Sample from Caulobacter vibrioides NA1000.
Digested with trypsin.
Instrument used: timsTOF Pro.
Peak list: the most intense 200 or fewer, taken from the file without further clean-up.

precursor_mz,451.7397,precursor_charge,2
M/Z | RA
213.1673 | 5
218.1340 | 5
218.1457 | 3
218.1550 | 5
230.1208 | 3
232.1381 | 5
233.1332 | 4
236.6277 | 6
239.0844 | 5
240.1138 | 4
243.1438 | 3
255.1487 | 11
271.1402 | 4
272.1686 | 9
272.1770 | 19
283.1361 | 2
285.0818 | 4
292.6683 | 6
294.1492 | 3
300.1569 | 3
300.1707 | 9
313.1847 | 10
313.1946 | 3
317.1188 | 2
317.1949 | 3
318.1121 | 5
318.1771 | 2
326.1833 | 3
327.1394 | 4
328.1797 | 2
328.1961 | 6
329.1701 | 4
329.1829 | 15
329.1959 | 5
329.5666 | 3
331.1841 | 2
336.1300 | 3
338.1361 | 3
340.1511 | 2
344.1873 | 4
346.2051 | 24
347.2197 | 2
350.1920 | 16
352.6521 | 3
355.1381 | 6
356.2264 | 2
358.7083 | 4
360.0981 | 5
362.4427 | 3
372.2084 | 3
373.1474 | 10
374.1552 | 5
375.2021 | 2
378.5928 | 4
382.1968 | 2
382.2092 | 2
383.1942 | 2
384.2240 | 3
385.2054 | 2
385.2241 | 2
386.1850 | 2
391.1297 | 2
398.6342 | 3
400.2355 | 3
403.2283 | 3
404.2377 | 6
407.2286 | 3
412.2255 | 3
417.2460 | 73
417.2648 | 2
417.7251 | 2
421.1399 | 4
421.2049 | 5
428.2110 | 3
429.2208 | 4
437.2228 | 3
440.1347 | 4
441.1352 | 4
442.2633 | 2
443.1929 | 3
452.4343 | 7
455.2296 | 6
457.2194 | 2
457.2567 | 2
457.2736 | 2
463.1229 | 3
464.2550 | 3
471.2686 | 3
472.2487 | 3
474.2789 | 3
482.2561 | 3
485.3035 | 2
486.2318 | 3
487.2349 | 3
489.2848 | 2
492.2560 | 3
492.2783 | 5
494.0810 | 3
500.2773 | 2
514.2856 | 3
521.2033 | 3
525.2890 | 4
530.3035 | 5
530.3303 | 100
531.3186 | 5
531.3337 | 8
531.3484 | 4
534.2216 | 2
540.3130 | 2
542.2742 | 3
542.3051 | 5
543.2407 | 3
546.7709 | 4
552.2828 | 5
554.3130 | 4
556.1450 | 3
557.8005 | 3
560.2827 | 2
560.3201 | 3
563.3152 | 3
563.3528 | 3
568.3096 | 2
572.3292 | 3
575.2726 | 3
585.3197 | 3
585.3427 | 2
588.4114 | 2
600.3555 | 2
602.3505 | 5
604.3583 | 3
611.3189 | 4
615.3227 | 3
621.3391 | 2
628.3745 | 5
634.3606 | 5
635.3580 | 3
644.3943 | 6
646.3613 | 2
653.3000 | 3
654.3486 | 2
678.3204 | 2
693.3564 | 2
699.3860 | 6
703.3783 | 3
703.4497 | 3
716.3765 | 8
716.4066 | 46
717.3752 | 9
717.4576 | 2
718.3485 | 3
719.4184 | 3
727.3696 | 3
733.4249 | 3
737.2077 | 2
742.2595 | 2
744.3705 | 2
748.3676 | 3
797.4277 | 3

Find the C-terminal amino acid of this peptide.
K, that is, lysine.

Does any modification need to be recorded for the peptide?
Modifications to report: none.

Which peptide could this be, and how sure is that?
- DAWIAQAK (99%)

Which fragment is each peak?
218.1457 = y2+, 271.1402 = int AQA, 272.1770 = int WI-CO, 300.1707 = int WI, 313.1847 = int IAQ, 328.1961 = y3-H2O+, 329.1829 = y3-NH3+, 346.2051 = y3+, 350.1920 = y6-NH3++, 355.1381 = b3-H2O+, 358.7083 = y6++, 373.1474 = b3+, 384.2240 = int IAQA, 417.2460 = y4+, 486.2318 = b4+, 530.3303 = y5+, 531.3337 = y5+ iso1, 699.3860 = y6-NH3+, 716.4066 = y6+